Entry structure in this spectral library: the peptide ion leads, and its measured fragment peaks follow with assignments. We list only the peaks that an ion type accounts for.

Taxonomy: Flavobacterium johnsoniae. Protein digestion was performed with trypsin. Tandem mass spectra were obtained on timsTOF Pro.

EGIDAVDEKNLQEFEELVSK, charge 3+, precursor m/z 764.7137
- (234.14,3%) "y2"
- (272.16,2%) "a3"
- (282.14,1%) "b3-H2O"
- (300.15,1%) "b3"
- (333.21,2%) "y3"
- (397.17,19%) "b4-H2O"
- (415.18,5%) "b4"
- (446.30,3%) "y4"
- (458.23,4%) "a5"
- (468.21,26%) "b5-H2O"
- (472.24,2%) "internal VDEK"
- (486.22,11%) "b5"
- (567.28,19%) "b6-H2O"
- (575.34,7%) "y5"
- (583.78,6%) "b11-H2O++"
- (585.28,7%) "b6"
- (592.80,3%) "b11++"
- (656.82,7%) "b12++"
- (686.38,2%) "y6-H2O"
- (700.32,2%) "b7"
- (704.39,5%) "y6"
- (788.40,2%) "y13-NH3++"
- (796.91,7%) "y13++"
- (845.42,2%) "y14-H2O++"
- (850.40,2%) "b15-H2O++"
- (850.88,1%) "b15-NH3++"
- (851.45,7%) "y7"
- (971.95,2%) "b17-NH3++"
- (980.49,32%) "y8"
- (1021.00,3%) "b18-H2O++"
- (1082.04,2%) "y19++"
- (1090.54,3%) "y9-H2O"
- (1108.56,11%) "y9"
- (1167.57,2%) "b11-NH3"
- (1423.67,10%) "b13-H2O"
- (1441.69,9%) "b13"
- (1690.81,3%) "y14-NH3"
- (1707.84,51%) "y14"
- (1806.91,34%) "y15"
- (1877.95,31%) "y16"
- (1974.97,6%) "y17-H2O"
- (1992.97,50%) "y17"
- (2106.06,15%) "y18"
- (2292.12,100%) "precursor"
Assignment confidence: 0.99

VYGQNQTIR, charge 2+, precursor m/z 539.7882
- (288.20,20%) "y2"
- (320.16,15%) "b3"
- (389.25,21%) "y3"
- (614.32,8%) "y5-NH3"
- (631.35,48%) "y5"
- (759.41,16%) "y6"
- (799.41,32%) "y7-NH3"
- (816.43,92%) "y7"
- (979.50,100%) "y8"
Assignment confidence: 0.99

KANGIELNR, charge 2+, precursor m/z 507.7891
- (296.17,2%) "b3-H2O"
- (297.15,3%) "b3-NH3"
- (314.18,8%) "b3"
- (402.25,4%) "y3"
- (498.78,2%) "precursor-H2O++"
- (531.29,16%) "y4"
- (644.38,4%) "y5"
- (701.39,18%) "y6"
- (798.40,9%) "y7-NH3"
- (815.44,29%) "y7"
- (869.45,1%) "y8-NH3"
- (886.48,18%) "y8"
- (1014.57,100%) "precursor"
Assignment confidence: 0.99